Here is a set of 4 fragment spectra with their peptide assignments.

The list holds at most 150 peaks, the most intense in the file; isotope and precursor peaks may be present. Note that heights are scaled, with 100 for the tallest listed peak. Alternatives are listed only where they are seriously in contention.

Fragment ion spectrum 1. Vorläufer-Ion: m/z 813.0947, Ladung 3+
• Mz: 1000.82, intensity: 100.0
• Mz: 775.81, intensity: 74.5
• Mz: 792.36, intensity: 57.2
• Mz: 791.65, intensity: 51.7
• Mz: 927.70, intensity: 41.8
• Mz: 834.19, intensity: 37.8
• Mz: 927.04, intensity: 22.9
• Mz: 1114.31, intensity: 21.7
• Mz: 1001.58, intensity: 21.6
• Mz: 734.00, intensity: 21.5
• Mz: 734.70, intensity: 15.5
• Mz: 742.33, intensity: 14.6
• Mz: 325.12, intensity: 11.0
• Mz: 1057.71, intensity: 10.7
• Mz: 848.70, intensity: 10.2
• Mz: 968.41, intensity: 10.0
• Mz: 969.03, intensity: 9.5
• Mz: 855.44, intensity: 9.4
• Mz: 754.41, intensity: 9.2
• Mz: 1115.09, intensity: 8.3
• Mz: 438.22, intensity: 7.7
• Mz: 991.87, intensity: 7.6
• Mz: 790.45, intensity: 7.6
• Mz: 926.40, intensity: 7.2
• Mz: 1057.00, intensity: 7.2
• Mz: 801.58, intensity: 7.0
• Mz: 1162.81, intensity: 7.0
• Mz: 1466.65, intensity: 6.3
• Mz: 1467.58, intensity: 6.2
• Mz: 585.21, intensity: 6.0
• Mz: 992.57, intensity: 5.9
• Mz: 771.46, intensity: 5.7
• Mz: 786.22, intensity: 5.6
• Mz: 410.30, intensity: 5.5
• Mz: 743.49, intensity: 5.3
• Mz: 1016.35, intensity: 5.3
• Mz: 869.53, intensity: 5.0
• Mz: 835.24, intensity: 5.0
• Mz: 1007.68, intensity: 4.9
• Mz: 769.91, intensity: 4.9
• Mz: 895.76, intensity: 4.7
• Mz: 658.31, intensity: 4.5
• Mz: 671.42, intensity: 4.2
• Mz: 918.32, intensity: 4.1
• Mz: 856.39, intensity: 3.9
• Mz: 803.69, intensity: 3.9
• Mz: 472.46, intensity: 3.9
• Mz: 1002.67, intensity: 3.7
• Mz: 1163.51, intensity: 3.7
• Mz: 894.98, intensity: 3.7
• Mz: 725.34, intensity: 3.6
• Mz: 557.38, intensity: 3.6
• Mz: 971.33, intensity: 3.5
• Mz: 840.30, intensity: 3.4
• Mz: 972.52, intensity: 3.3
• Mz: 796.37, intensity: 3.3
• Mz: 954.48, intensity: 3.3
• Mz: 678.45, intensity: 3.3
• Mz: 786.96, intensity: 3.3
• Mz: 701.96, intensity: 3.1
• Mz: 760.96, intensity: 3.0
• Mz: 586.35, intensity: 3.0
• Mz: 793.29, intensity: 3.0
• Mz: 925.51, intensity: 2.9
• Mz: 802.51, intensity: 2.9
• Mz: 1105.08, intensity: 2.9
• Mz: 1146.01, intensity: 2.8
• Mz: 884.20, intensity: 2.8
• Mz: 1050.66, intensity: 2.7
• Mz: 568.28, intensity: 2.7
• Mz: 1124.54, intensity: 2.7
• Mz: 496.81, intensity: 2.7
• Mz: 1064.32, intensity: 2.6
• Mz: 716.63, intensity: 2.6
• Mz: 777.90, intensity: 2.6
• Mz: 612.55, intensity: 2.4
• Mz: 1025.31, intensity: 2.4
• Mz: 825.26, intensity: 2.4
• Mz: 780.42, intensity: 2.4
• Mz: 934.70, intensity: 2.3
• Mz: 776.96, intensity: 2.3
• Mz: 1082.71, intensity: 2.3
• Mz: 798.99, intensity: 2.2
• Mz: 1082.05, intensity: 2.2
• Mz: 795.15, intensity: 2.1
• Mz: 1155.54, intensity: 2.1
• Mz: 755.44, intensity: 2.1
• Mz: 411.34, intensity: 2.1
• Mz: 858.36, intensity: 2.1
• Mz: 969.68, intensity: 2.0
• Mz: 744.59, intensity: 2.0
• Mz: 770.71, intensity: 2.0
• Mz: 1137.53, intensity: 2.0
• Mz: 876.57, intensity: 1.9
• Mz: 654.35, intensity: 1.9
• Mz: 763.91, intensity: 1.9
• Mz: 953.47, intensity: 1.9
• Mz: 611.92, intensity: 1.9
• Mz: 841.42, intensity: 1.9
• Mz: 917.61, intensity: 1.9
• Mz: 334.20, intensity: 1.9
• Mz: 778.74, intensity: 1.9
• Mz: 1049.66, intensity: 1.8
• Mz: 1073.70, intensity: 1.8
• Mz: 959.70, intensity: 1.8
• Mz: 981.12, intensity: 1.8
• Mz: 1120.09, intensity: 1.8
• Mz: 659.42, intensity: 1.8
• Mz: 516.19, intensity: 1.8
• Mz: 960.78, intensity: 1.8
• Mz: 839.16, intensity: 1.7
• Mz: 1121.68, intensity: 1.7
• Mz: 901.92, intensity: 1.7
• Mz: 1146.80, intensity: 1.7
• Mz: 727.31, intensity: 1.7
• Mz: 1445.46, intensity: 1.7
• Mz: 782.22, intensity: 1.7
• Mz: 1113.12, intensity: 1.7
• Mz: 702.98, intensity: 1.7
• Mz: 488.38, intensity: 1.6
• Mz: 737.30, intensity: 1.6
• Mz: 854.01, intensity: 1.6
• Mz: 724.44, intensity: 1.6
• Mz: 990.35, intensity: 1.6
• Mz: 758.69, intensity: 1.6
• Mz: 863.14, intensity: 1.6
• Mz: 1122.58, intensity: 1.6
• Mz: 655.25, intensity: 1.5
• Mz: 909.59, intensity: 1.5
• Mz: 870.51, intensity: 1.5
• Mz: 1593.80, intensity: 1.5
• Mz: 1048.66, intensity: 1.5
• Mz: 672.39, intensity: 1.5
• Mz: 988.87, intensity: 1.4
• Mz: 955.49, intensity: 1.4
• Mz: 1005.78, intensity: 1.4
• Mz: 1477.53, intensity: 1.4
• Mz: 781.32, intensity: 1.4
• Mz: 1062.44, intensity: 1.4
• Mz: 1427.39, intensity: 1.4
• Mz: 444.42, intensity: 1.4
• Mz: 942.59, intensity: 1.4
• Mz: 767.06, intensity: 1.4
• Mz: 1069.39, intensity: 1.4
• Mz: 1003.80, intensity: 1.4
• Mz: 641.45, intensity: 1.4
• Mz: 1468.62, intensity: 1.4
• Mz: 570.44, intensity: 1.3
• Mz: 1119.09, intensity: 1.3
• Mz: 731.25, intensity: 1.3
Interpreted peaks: 325.12 b3, 438.22 b4, 568.28 b5-NH3, 585.21 b5, 586.35 b5 isotope, 671.42 y5, 672.39 y5 isotope, 734.00 y12++, 742.33 y6, 743.49 y6 isotope, 754.41 b6-NH3, 755.44 b6-NH3 isotope, 771.46 b6, 775.81 y19+++, 790.45 y13++, 792.36 b13++, 834.19 y14++, 848.70 b14++, 855.44 y7, 856.39 y7 isotope, 858.36 b7, 927.04 y15++, 934.70 b16++, 954.48 b8-NH3, 955.49 b8-NH3 isotope, 992.57 y8, 1000.82 y16++, 1057.00 y17++, 1114.31 y18++, 1146.01 b19++, 1466.65 y12, 1467.58 y12 isotope
Best match: IPNIFWSLPFTEHLATYLM(+15.99)K
Confidence: confident

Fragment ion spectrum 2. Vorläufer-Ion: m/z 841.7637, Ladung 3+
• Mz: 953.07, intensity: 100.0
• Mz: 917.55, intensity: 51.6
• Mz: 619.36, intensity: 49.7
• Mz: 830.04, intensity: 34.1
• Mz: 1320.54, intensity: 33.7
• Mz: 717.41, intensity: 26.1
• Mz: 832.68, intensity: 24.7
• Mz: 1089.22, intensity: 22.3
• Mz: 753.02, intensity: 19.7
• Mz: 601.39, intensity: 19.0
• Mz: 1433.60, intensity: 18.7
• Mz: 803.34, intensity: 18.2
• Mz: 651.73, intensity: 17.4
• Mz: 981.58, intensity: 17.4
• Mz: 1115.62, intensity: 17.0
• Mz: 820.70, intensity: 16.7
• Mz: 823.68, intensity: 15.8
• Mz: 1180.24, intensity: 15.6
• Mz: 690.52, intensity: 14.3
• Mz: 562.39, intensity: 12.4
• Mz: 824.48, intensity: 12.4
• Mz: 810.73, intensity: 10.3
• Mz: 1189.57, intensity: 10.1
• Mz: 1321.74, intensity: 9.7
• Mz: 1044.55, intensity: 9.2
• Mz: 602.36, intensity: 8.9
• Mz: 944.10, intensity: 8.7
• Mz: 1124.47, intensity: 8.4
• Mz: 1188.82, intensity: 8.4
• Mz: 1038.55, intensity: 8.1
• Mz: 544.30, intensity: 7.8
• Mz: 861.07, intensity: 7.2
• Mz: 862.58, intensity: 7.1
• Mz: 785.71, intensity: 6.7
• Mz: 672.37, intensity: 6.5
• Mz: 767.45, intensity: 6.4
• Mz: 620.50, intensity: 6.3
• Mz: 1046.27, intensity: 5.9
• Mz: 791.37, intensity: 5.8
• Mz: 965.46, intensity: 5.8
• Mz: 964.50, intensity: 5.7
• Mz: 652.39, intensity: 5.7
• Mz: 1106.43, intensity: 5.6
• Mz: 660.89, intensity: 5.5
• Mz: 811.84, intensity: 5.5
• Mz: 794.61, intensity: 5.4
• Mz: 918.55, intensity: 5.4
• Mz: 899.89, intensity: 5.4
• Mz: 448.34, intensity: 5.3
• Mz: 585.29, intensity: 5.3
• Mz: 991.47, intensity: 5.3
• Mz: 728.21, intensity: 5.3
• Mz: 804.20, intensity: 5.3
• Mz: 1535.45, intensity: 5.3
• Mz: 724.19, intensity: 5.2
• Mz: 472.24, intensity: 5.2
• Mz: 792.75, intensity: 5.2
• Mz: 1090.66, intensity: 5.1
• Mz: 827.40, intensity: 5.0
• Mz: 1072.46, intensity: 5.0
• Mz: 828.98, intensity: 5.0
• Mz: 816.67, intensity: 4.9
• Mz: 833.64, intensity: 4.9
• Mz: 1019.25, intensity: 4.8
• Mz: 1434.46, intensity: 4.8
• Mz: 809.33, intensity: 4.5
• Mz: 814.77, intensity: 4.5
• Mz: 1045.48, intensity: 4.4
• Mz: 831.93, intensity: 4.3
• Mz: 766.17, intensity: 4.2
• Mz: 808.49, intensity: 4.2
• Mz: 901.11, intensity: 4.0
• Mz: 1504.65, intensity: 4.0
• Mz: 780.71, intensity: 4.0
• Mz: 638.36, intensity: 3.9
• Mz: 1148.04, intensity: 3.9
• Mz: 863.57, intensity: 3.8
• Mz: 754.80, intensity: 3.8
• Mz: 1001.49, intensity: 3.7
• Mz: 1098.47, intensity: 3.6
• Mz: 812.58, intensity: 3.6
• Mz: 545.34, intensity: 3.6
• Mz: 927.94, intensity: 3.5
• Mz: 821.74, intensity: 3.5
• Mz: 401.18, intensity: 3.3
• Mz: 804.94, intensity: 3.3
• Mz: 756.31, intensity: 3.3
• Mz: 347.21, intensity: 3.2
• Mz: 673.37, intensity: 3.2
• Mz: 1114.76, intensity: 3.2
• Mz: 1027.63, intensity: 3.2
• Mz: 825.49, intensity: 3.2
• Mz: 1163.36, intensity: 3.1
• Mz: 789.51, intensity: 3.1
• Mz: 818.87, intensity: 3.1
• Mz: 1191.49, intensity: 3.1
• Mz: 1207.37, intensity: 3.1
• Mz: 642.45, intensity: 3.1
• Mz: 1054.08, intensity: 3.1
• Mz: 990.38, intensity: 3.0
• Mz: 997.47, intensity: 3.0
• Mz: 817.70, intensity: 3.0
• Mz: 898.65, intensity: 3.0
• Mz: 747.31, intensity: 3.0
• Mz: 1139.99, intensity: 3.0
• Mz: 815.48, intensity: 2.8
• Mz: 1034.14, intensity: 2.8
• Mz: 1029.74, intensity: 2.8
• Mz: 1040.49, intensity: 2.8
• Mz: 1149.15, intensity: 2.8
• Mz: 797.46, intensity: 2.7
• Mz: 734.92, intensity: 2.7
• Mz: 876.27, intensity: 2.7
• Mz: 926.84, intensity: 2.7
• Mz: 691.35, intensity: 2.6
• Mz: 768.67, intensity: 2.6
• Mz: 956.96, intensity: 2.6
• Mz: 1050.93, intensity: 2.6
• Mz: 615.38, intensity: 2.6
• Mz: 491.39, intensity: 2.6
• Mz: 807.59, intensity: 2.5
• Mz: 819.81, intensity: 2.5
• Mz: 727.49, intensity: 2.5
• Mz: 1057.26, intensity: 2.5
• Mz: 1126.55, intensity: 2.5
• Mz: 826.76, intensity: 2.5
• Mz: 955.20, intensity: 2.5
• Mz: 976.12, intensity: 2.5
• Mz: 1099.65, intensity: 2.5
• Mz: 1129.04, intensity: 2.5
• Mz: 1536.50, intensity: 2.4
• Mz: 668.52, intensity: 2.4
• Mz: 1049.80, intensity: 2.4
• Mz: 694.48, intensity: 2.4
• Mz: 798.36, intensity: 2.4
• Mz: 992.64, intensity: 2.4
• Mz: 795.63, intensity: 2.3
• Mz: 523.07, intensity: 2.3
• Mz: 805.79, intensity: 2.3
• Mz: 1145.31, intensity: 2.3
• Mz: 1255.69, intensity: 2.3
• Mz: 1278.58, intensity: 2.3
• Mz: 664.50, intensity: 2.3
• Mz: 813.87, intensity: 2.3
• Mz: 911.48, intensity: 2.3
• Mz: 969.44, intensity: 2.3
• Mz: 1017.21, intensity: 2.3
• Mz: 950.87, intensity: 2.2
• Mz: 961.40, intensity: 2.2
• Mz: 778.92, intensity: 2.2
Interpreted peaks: 347.21 y3, 448.34 y4, 562.39 y5, 601.39 y6-H2O, 619.36 y6, 620.50 y6 isotope, 651.73 b13-H2O++, 690.52 y7, 691.35 y7 isotope, 717.41 b14++, 753.02 b15++, 803.34 y8, 804.20 y8 isotope, 917.55 b18++, 944.10 b19-H2O++, 953.07 b19++, 981.58 b20++, 1038.55 b21++, 1089.22 b22++, 1090.66 y11, 1106.43 b11, 1115.62 b23-H2O++, 1124.47 b23++, 1180.24 b24-H2O++, 1189.57 b24++ or b12-H2O, 1320.54 b13, 1321.74 b13 isotope, 1433.60 b14, 1434.46 b14 isotope
Best match: (-17.03)-QAQTQAGTHTVTIIATDIAGNTAEK
Confidence: confident

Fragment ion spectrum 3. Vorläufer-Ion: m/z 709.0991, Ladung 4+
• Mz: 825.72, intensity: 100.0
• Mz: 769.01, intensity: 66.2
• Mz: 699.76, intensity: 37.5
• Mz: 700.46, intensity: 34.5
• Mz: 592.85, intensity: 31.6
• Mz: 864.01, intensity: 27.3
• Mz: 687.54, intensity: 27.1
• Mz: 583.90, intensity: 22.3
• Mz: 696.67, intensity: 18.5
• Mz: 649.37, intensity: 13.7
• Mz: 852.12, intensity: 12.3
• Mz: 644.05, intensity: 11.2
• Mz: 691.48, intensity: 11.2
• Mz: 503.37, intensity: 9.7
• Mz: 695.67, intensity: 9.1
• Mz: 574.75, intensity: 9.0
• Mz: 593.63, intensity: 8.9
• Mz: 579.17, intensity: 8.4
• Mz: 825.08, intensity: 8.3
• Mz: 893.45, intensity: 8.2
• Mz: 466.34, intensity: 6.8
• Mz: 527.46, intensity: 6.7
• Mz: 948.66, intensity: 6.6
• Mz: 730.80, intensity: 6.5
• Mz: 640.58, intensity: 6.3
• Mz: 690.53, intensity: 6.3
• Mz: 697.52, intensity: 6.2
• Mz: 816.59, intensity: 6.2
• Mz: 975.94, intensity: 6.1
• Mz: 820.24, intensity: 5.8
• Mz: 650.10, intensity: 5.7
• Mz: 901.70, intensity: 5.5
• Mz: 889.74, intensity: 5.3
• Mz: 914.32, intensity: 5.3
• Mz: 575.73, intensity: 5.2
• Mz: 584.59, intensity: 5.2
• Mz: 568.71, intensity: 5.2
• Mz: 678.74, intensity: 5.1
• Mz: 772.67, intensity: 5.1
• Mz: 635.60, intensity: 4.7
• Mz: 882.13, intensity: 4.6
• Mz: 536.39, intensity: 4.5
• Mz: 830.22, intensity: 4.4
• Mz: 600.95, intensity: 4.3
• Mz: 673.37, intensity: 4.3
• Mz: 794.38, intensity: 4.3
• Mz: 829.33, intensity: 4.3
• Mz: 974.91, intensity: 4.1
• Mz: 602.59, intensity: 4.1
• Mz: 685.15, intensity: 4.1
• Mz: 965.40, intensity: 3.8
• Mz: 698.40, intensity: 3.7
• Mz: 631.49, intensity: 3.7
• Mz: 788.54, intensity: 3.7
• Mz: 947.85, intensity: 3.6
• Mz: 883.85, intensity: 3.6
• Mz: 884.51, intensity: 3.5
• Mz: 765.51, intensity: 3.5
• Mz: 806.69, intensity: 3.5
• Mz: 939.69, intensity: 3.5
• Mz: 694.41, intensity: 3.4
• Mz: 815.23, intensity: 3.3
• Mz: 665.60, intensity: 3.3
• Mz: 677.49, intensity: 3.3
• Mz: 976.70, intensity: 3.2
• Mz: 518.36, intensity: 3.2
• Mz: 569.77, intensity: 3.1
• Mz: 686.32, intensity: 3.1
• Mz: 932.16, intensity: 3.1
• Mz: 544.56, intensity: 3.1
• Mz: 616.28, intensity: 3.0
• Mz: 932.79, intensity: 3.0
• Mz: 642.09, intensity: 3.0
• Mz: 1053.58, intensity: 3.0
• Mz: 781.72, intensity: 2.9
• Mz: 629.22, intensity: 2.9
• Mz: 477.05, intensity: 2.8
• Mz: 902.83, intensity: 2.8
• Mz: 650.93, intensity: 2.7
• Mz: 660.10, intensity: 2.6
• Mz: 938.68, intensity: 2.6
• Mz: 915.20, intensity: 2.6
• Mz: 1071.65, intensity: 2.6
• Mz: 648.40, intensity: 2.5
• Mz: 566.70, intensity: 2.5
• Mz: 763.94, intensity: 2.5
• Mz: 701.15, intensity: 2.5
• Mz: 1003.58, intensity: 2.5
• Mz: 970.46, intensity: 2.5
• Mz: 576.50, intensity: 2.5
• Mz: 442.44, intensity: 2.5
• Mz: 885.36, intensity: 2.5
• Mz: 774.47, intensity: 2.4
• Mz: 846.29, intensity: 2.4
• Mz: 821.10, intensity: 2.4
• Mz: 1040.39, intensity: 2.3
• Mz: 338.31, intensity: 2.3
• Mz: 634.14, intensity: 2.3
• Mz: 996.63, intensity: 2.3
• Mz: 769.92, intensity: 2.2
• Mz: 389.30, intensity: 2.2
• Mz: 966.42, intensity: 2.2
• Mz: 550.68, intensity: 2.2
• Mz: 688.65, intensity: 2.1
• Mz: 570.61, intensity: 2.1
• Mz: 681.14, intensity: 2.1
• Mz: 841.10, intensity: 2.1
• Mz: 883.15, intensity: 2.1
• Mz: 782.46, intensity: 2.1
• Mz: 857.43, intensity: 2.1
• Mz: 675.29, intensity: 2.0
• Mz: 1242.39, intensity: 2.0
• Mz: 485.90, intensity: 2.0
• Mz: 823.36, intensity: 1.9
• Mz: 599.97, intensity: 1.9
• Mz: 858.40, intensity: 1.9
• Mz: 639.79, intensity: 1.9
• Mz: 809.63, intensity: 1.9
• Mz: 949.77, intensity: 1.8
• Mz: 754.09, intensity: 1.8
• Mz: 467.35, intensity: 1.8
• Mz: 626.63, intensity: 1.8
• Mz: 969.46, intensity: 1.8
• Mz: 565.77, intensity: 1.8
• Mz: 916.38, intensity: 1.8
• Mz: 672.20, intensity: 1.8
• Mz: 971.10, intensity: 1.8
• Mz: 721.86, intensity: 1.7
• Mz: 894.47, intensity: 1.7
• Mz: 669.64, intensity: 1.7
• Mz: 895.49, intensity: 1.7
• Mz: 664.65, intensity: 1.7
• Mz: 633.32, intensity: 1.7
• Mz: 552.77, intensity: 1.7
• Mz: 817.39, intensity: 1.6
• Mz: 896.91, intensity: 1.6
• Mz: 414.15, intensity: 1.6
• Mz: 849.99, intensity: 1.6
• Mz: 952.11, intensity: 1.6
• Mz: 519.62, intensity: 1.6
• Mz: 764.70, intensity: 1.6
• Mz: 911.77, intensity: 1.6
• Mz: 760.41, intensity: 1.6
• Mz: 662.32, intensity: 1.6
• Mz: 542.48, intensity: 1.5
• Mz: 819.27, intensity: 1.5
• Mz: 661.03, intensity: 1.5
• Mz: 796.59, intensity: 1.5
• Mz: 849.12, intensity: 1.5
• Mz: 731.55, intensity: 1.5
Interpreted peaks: 592.85 b11++, 644.05 y11++, 649.37 b12++, 687.54 y12++, 769.01 y13++, 825.72 y14++, 864.01 y23+++, 1071.65 b10
Best match: MISRPNPSSTILYSSNDEIESHTVR
Confidence: confident

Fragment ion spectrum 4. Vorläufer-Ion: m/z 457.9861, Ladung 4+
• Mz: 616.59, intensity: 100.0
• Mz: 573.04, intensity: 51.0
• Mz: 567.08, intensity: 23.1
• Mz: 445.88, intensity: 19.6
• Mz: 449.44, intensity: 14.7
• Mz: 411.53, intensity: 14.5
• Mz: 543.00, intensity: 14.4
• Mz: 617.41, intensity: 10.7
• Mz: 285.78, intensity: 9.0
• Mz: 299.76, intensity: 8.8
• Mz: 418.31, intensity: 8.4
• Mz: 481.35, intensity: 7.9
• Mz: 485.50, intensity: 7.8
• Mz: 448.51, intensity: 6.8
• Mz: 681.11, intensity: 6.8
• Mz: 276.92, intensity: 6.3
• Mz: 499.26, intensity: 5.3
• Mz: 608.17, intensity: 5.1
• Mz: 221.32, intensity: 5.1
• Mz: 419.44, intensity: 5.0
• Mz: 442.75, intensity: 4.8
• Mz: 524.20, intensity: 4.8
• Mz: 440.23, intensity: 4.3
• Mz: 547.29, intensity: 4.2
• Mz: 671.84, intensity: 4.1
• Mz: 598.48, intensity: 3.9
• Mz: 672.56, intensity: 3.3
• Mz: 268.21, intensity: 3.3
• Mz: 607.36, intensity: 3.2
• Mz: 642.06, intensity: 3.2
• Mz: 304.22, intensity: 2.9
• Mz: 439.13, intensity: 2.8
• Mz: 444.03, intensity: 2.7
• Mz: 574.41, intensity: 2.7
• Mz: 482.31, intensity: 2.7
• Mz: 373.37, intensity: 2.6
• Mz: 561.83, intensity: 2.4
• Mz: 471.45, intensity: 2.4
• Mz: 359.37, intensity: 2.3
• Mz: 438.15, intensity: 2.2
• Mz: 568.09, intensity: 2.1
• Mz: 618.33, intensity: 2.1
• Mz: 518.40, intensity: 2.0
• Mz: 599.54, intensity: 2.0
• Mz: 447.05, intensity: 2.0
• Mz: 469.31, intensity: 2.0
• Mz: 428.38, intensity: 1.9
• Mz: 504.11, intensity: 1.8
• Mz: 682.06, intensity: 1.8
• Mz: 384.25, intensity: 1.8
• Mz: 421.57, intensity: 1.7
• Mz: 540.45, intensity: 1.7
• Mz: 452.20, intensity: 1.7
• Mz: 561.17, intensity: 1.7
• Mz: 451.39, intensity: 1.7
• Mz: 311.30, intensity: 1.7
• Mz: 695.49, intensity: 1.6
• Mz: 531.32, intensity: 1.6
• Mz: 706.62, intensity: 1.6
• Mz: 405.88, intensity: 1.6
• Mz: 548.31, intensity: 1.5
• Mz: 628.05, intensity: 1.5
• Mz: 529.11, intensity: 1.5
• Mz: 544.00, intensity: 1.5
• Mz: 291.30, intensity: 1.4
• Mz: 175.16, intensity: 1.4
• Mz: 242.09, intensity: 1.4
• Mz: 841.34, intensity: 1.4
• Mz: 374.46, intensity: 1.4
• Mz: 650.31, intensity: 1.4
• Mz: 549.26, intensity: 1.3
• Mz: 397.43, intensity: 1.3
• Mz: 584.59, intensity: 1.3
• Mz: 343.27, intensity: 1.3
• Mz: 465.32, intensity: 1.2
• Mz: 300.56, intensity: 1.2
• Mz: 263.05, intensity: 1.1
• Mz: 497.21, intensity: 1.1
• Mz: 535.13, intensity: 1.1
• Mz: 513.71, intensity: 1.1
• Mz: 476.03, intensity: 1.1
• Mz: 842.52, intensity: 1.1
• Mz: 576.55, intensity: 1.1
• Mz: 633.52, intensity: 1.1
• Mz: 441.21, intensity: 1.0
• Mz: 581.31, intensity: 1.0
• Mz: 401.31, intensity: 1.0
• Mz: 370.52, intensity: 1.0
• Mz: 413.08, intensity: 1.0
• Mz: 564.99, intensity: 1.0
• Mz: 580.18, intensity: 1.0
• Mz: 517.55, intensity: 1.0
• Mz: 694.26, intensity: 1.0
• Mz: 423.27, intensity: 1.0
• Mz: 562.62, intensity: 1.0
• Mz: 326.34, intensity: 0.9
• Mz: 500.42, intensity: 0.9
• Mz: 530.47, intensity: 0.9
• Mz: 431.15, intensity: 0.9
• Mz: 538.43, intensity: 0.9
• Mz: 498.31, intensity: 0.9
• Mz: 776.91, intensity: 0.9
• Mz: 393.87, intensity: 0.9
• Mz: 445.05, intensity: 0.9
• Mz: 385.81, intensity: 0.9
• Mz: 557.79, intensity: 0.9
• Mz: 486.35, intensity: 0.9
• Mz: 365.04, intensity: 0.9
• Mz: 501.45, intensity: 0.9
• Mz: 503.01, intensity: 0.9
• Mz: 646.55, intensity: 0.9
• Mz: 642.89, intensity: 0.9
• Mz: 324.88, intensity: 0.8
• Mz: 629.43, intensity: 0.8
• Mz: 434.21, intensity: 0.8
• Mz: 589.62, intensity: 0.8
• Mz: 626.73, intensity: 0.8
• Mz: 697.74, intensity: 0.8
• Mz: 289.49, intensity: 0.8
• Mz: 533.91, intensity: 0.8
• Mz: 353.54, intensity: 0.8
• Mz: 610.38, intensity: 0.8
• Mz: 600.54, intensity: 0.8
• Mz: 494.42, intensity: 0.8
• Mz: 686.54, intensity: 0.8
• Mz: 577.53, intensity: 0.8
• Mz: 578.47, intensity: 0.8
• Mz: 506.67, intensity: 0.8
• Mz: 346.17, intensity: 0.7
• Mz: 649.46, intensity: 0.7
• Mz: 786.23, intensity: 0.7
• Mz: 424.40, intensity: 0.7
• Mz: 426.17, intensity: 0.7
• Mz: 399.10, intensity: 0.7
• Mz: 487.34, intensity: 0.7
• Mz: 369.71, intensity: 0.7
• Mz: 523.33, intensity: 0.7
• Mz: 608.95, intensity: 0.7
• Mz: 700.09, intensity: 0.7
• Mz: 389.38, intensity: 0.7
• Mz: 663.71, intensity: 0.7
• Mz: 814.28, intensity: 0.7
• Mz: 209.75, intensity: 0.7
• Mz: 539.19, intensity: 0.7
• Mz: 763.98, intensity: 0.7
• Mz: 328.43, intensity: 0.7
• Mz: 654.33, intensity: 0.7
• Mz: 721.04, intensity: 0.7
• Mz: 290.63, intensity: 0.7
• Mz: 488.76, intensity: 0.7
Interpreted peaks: 299.76 b5++, 304.22 y2, 411.53 y9+++, 418.31 y3, 543.00 y8++, 547.29 y4, 548.31 y4 isotope, 573.04 y13+++, 598.48 b5, 599.54 b5 isotope, 616.59 y9++, 642.06 b10++
Best match: IKQVEFDKFFENER
Confidence: confident

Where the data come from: Species listed for the study: Bathymodiolus thermophilus and Bathymodiolus azoricus. Sample details: material: gill tissue. For digestion, trypsin was used. Fragment tolerance: 0.5 m/z.